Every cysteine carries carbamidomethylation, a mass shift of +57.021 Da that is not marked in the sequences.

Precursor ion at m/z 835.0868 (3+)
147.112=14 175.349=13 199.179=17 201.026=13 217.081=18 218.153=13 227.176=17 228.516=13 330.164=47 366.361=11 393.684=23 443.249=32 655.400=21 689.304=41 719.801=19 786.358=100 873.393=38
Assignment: TDLLIVLSDVEGLFDSPPGSDDAK
Reliability: 90%
Alternative assignments: n/a
Formula: C110H175N25O41
Monoisotopic mass: 2502.2377 Da
Precursor mass error: +0.3 ppm
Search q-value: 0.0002
Source protein: Delta-1-pyrroline-5-carboxylate synthase (ALDH18A1, P54886)
Precursor neutral mass: 2502.239 Da
Residues the ladder does not order: T1-D2, I5-V6, L7-D15, P18-A23
Matched peaks:
147.112 y1
199.179 LL-CO internal
217.081 b2
227.176 LL internal
330.164 b3
393.684 y8^2+
443.249 b4
655.400 b6
689.304 y7
786.358 y8
873.393 y9

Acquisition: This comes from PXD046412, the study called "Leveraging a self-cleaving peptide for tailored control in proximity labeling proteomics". Species sampled: Homo sapiens. Sample conditions: material: cells; extract: streptavidin pull-down of biotinylated proteins. Protease for the digest: trypsin. Recorded on Q Exactive HF. Fragment m/z values are singly charged equivalents where a charge could be assigned, and as recorded otherwise.